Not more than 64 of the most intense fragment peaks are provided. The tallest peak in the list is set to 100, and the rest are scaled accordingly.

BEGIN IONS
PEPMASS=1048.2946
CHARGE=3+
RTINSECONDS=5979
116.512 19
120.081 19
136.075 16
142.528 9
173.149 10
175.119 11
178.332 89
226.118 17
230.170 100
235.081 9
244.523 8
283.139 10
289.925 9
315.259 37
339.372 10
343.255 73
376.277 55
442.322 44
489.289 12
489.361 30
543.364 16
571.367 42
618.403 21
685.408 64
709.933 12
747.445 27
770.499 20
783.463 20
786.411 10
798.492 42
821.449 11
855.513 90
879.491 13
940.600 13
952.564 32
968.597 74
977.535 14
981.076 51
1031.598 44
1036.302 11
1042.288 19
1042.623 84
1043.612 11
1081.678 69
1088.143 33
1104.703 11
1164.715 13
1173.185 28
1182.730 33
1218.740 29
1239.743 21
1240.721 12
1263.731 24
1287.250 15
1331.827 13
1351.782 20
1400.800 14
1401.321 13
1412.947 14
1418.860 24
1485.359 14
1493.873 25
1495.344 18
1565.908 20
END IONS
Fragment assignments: 230.170 (cleaved tag), 855.513 (b6), 1042.623 (p-NH3³⁺), 968.597 (b7), 343.255 (b1), 1081.678 (b8), 685.408 (b4), 376.277 (y1), 981.076 (y13²⁺), 1031.598 (y14²⁺), 442.322 (b2), 571.367 (b3), 798.492 (b5), 315.259 (a1), 1088.143 (y15²⁺), 1182.730 (b9), 952.564 (y12²⁺), 489.361 (y2), 1218.740 (y6), 1173.185 (y17²⁺), 747.445 (y4), 1418.860 (y8), 618.403 (y3), 1239.743 (b10), 770.499 (a5), 783.463 (y9²⁺), 120.081 (imm. F), 1042.288 (p-H2O³⁺), 226.118 (int PQ), 543.364 (a3), 1400.800 (y21²⁺), 1331.827 (y7), 1164.715 (b9-H2O), 940.600 (a7), 709.933 (y8²⁺), 1104.703 (y5), 283.139 (int GPQ)
Proposed peptides:
#1 [+229.1629]-IVENLGILTGPQLFSLNK[+229.1629]EELK[+229.1629] (confidence 99%)
Modifications: a TMT 6/10/11-plex tag on the N-terminus, a TMT 6/10/11-plex tag on K18 and a TMT 6/10/11-plex tag on K22
Calculated mass: 3141.8622 Da
Error: -0.1 ppm
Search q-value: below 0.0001
Protein: Epidermal growth factor receptor kinase substrate 8-like protein 2 (EPS8L2, Q9H6S3)
Location: 646-667
Residues whose order the peaks leave open: P11-L13

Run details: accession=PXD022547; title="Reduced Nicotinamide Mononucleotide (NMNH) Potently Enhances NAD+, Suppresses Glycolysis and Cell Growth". The sample was prepared from Homo sapiens. Sample details: material: cultured cells. Digestion enzyme: trypsin. MS/MS on Orbitrap Fusion Lumos, fragmentation by HCD.